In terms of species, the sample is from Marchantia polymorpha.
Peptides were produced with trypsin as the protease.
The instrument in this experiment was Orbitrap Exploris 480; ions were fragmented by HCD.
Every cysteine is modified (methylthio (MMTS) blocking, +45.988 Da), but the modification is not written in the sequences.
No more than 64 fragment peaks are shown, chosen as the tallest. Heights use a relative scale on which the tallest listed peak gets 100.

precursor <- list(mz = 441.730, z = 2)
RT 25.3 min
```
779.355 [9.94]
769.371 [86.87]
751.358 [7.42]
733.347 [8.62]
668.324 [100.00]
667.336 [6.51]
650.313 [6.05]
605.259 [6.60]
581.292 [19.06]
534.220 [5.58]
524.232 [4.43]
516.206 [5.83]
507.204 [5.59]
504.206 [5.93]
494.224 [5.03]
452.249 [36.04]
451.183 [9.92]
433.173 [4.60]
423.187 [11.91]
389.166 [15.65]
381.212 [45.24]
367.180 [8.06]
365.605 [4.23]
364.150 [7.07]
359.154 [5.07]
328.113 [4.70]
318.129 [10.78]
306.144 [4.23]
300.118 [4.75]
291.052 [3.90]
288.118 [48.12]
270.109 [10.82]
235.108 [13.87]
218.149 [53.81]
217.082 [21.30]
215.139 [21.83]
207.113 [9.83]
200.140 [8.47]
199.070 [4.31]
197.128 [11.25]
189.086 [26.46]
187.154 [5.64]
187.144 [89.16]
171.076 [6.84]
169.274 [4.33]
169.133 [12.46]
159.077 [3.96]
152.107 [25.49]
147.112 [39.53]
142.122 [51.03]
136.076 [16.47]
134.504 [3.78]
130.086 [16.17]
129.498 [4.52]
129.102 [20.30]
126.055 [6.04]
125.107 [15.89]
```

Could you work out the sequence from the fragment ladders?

Neutral precursor mass: 881.445 Da, from m/z 441.730 at charge 2+.

Here is the y series, read from the C-terminus and starting from water plus a proton (19.018):
y1 147.112: +128.094 = K
y2 218.149: +71.037 = A
y3 381.212: +163.063 = Y
y4 452.249: +71.037 = A
y5 581.292: +129.043 = E
y6 668.324: +87.032 = S
y7 769.371: +101.047 = T
Beyond the last y ion, up to the whole peptide (MH+): 113.08 = L/I

The spectrum matches LTSEAYAK, whose calculated mass is 881.449 Da. The masses do not tell L from I, so that choice is not read from the ladders.

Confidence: 0.99
Marked peaks:
ion	m/z
y1 +K	147.112
y2 +A	218.149
y3 +Y	381.212
y4 +A	452.249
y5 +E	581.292
y6 +S	668.324
y7 +T	769.371
b2 +LT	215.139
y1-H2O	129.102
y1-NH3	130.086
y2-H2O	200.140
y6-H2O	650.313
y7-H2O	751.358
b2-H2O	197.128
a2	187.144
TS-H2O internal	171.076
TS internal	189.086
SE-H2O internal	199.070
AY-CO internal	207.113
SE internal	217.082
AY internal	235.108
SEA-H2O internal	270.109
SEA internal	288.118
TSE-H2O internal	300.118
AYA internal	306.144
TSE internal	318.129
EAY internal	364.150
TSEA internal	389.166
SEAY internal	451.183
immonium Y	136.076